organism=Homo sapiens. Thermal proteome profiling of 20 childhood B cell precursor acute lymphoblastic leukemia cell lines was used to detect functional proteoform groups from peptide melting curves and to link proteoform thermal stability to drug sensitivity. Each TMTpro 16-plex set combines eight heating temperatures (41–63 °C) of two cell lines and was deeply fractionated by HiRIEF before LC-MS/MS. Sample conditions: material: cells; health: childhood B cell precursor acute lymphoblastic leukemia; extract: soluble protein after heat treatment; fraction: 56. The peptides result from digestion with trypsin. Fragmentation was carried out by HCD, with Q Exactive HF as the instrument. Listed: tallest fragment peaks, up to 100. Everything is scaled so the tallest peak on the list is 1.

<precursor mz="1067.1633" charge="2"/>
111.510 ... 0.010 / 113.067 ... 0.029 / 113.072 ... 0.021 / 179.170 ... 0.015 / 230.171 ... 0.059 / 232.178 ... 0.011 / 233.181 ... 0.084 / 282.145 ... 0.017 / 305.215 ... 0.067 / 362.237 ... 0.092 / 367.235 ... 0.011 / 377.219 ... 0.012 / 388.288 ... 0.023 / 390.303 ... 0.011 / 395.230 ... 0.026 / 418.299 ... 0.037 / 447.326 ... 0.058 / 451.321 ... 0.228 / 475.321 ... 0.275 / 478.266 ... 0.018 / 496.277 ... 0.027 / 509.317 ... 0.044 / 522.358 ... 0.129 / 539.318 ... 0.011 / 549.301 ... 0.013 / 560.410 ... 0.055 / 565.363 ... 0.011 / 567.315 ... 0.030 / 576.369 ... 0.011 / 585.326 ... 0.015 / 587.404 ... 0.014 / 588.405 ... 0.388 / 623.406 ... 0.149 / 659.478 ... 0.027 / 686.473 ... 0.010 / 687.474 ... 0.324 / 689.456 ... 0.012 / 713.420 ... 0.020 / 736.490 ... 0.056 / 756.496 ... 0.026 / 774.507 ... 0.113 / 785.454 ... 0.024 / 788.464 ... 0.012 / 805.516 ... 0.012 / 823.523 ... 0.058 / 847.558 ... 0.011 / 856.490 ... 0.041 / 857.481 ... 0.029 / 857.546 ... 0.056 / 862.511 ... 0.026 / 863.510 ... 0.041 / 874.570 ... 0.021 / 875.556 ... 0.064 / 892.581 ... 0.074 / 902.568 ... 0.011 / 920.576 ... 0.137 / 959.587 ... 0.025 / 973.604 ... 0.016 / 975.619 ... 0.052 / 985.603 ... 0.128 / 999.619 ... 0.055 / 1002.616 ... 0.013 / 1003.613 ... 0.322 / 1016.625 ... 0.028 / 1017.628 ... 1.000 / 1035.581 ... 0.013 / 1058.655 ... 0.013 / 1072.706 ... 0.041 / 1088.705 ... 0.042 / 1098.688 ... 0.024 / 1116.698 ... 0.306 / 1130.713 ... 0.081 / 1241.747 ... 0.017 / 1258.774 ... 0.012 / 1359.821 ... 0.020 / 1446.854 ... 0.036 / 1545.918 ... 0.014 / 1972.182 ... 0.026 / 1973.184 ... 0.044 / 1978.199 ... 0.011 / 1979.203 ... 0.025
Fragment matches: 451.321 y1, 522.358 y2, 623.406 y3, 736.490 y4, 823.523 y5, 920.576 y6, 1017.628 y7, 509.317 y7(2+), 1130.713 y8, 1258.774 y9, 1359.821 y10, 1446.854 y11, 1545.918 y12, 362.237 b1, 475.321 b2, 588.405 b3, 687.474 b4, 774.507 b5, 875.556 b6, 1003.613 b7, 1116.698 b8, 805.516 y5-18, 902.568 y6-18, 999.619 y7-18, 1241.747 y9-17, 756.496 b5-18, 857.546 b6-18, 985.603 b7-18, 1098.688 b8-18, 447.326 a2, 560.410 a3, 659.478 a4, 847.558 a6, 975.619 a7, 1088.705 a8, 1058.655 precursor-17(2+), 282.145 PPS internal, 395.230 LPPS internal, 496.277 PPSLT internal, 567.315 PPSLTA internal, 305.215 intact tag
Leading candidate: [TMTpro]-GLIVSTQLPPSLTAK[TMTpro]
Estimated probability: 99%
Elemental formula: C85[13C]14H171N19[15N]4O27
Calculated mass: 2132.3066 Da
Precursor mass error: +2.6 ppm
Matched intensity: 83%
Backbone bonds with an ion: 14 of 14